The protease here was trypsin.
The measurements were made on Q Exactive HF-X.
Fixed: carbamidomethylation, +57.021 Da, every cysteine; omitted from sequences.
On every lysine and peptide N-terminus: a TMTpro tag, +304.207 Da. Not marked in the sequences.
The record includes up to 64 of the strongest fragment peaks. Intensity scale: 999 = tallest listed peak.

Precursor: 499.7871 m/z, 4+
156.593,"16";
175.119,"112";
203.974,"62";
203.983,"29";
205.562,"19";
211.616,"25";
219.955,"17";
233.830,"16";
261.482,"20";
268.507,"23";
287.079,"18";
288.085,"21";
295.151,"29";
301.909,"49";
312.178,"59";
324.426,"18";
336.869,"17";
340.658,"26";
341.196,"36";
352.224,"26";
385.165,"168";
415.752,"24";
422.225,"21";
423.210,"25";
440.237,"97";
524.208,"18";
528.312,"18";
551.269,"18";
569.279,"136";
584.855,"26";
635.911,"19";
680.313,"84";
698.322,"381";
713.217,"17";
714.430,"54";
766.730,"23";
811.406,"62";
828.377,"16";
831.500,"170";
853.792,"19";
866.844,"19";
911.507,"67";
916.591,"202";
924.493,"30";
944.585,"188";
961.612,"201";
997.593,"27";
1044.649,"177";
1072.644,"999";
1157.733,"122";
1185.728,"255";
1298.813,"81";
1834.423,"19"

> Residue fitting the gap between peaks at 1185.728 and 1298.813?
The interval measures 113.085 and matches leucine or isoleucine (L/I), residue mass 113.084.

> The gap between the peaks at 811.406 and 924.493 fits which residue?
The gap amounts to 113.087; the matching residue is leucine or isoleucine (L/I) at residue mass 113.084.

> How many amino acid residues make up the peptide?
13 residues in total.

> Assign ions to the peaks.
y1 +R at 175.12; y2 +H at 312.18; y2^2+ at 156.59; y3 +Q at 440.24; y4 +E at 569.28; y5 +E at 698.32; y6 +L at 811.41; y7 +L at 924.49; b3^2+ +LRE at 352.22; b4 +Q at 831.50; b5 +L at 944.59; b6 +Q at 1072.64; b7 +L at 1185.73; b8 +L at 1298.81; b9^2+ +E at 714.43; b12^2+ +EQH at 911.51; y2-NH3 at 295.15; y3-H2O at 422.23; y3-NH3 at 423.21; y4-H2O at 551.27; y5-H2O at 680.31; y5-H2O^2+ at 340.66; b6-NH3^2+ at 528.31; b7-NH3^2+ at 584.86; a5 at 916.59; a6 at 1044.65; a7 at 1157.73; internal-EEQH at 524.21

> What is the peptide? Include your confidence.
LREQLQLLEEQHR, 99%